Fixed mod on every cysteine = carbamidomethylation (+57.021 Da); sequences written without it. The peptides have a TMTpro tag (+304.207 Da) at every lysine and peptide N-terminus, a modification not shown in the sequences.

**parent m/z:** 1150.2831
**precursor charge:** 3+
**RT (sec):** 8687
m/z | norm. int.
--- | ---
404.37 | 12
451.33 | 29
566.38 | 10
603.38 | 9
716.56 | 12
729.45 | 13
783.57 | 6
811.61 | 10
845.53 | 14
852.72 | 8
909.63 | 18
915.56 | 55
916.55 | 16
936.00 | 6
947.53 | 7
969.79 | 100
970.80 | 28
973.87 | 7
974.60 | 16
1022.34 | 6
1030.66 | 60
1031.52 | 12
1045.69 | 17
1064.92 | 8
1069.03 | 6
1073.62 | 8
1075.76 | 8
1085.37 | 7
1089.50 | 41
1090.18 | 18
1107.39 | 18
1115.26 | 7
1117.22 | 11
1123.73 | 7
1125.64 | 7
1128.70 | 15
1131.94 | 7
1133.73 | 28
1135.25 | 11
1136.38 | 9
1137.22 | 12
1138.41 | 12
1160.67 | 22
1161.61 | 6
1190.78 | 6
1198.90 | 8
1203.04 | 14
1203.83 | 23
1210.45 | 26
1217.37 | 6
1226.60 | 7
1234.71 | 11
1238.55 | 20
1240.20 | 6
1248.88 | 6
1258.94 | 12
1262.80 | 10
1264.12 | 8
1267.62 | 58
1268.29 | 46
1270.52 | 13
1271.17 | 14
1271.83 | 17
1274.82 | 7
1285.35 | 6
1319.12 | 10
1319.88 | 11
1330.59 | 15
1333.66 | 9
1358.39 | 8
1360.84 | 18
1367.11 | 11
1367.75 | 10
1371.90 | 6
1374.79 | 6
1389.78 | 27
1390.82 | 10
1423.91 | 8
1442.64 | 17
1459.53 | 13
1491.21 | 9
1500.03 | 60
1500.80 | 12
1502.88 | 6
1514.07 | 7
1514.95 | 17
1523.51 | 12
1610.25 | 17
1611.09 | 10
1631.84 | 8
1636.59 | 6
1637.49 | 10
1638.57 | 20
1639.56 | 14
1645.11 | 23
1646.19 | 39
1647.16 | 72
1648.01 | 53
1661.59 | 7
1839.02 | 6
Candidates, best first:
#1 VQALEEAN(deam)NDLENKIQDWYDK - fairly high, 85%
#2 VQALEEANN(deam)DLENKIQDWYDK - very low, 15%
The doubt is over which residue is modified.
PTMs: deamidation on N8
Elemental formula: C134[13C]21H241N31[15N]6O50
Calculated mass: 3447.7980 Da
Organism: Homo sapiens
Neutral mass: 3447.827 Da
Order taken from the database: I15-Q16
Fragment annotation for the leading candidate:
451.33,y1
566.38,y2
729.45,y3
915.56,y4
1271.83,y7
852.72,y8^2+
909.63,y9^2+
1203.04,y14^2+
1238.55,y15^2+
1367.11,y17^2+
1423.91,y18^2+
1459.53,y19^2+
1523.51,y20^2+
404.37,b1
603.38,b3
716.56,b4
845.53,b5
974.60,b6
1045.69,b7
1160.67,b8
1274.82,b9
1389.78,b10
1502.88,b11
1631.84,b12
1089.50,b14^2+
1210.45,b16^2+
1267.62,b17^2+
1360.84,b18^2+
1442.64,b19^2+
1500.03,b20^2+
1358.39,y17-H2O^2+
1137.22,b15-H2O^2+
1258.94,b17-H2O^2+
1030.66,y5 or y11^2+
916.55,y4 M+1
1161.61,b8 M+1
1390.82,b10 M+1

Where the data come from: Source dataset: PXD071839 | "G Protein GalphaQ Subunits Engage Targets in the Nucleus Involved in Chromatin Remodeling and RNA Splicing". Species of origin: Homo sapiens. Sample conditions: strain: HEK293A; material: cells; extract: streptavidin pulldown of biotinylated proteins; multiplexed conditions: Galphaq(Q209L)-TurboID, Galphaq(wild type)-TurboID, TurboID-CaaX control. Peptides were generated by digestion with trypsin. Note that the data were acquired on Orbitrap Fusion with CID fragmentation. Fragment masses are of low resolution, good to about 0.5 m/z.